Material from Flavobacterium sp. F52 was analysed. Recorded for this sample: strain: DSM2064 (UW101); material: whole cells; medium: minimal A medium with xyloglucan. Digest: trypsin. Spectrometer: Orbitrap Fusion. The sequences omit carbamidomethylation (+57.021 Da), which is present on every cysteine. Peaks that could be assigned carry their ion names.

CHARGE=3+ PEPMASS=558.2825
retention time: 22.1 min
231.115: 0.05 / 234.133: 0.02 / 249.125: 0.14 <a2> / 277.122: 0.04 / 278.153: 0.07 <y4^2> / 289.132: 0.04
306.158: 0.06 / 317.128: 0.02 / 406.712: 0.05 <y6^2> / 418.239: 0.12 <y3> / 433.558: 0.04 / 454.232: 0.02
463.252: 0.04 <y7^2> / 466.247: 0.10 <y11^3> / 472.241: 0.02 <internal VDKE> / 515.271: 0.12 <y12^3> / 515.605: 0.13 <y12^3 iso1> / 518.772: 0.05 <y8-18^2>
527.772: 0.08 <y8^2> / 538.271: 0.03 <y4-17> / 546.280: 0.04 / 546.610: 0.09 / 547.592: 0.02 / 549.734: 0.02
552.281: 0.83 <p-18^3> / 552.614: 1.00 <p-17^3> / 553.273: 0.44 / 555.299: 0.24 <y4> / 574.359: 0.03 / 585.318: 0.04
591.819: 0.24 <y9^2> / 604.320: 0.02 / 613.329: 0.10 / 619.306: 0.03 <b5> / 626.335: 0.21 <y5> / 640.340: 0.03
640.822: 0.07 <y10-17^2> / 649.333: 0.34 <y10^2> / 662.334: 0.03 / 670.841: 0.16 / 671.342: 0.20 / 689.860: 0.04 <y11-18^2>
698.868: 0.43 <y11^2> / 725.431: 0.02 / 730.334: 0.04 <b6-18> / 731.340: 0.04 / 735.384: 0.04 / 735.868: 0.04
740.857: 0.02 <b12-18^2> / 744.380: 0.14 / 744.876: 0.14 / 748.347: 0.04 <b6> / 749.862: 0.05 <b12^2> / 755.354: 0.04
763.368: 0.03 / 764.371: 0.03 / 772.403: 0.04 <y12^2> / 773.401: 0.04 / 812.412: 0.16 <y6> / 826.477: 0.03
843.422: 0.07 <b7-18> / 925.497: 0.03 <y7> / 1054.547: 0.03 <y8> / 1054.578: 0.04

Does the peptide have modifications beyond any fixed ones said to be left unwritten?
No, nothing to report.

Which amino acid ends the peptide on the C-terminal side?
R, that is, arginine.

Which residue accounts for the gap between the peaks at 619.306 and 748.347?
The two peaks differ by 129.041; this matches glutamate (E), residue mass 129.043.

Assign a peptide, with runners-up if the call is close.
EFVDKELWAHKDR - 99%